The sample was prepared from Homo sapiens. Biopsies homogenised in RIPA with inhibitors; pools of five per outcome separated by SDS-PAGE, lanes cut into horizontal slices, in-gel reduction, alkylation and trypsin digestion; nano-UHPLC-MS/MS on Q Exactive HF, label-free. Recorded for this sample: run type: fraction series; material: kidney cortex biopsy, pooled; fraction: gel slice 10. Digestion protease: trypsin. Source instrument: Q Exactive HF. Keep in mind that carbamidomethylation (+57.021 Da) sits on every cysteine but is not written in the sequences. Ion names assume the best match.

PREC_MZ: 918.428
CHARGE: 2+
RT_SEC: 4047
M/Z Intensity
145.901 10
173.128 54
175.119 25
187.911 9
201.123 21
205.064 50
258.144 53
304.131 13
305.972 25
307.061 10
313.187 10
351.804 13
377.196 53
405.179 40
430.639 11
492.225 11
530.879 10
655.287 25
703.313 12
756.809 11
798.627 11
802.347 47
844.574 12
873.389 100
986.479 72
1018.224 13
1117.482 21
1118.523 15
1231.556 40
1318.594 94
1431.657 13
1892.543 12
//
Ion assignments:
173.13	a2+
175.12	y1+
201.12	b2+
205.06	int(GM(ox))
258.14	b3+
304.13	int(VGM(ox))
377.20	y3+
405.18	b4+
492.23	y4+
655.29	y5+
802.35	y6+
873.39	y7+
986.48	y8+
1231.56	y10+
1318.59	y11+
1431.66	y12+
Potential peptides: {"TVGM(ox)LSNMIAFYDMAR": "99%"}
Mods: oxidation on M4; Formula: C79H126N20O24S3; Matched intensity: 78%; Cleavages seen: 12 of 15; Protein's organism: Homo sapiens; Stretches of unproven order: T1-V2, N7-M8, M14-A15